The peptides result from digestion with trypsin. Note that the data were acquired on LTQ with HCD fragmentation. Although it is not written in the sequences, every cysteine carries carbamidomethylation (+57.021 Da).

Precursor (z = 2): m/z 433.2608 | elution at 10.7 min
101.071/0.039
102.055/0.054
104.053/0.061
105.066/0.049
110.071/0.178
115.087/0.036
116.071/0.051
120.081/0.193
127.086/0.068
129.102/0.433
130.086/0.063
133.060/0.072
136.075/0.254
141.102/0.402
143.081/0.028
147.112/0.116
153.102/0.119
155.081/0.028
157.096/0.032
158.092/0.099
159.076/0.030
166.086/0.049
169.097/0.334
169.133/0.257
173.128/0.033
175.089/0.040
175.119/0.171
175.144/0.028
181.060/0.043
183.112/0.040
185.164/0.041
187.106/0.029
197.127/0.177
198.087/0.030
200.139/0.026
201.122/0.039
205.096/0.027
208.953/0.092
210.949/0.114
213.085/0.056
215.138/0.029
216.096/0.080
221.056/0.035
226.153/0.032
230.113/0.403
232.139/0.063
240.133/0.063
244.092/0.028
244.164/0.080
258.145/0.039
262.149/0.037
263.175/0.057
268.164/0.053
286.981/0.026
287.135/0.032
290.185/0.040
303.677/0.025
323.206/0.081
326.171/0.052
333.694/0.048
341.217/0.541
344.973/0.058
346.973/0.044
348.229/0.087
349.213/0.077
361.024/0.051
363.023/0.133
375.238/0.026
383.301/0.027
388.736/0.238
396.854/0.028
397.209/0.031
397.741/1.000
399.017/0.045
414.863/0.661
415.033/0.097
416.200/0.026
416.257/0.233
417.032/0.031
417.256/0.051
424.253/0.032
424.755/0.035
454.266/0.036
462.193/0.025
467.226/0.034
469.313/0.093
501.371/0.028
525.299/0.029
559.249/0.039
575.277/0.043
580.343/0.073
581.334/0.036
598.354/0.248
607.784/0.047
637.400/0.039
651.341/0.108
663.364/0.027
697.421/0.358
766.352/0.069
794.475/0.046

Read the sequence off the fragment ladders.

A precursor at m/z 433.2608 with charge 2+ means a neutral mass of 864.507 Da.

Beginning at water plus a proton (19.018), read the y ions from the C-terminus:
y1 147.112: +128.094 = K
y2 244.164: +97.052 = P
y3 341.217: +97.053 = P
y4 469.313: +128.096 = K
y5 598.354: +129.041 = E
y6 697.421: +99.067 = V
y7 794.475: +97.054 = P
The whole peptide (MH+) lies 71.04 above the last y ion, matching A

Start at 1.007 (a proton) and follow the b series from the N-terminus:
b2 169.097: +168.090 = a gap that fits A + P (order open)
b3 268.164: +99.067 = V
b4 397.209: +129.045 = E
b5 525.299: +128.090 = K
MH+ - H2O - last b ion: 322.20 = a gap, not read here

Spectrum assigned to APVEKPPK (calc. 864.507 Da).

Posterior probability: 0.99
What each peak is:
y(1) 147.112
y(2) 244.164
y(3) 341.217
y(4) 469.313
y(5) 598.354
y(6) 697.421
y(6)^2+ 349.213
y(7) 794.475
y(7)^2+ 397.741
b(2) 169.097
b(3) 268.164
b(4) 397.209
b(5) 525.299
y(1)-H2O 129.102
y(1)-NH3 130.086
y(2)-H2O 226.153
y(3)-H2O 323.206
y(5)-H2O 580.343
y(5)-NH3 581.334
y(7)-H2O^2+ 388.736
a(2) 141.102
prec-H2O^2+ 424.253
PVE internal 326.171
PVEK internal 454.266
imm. E 102.055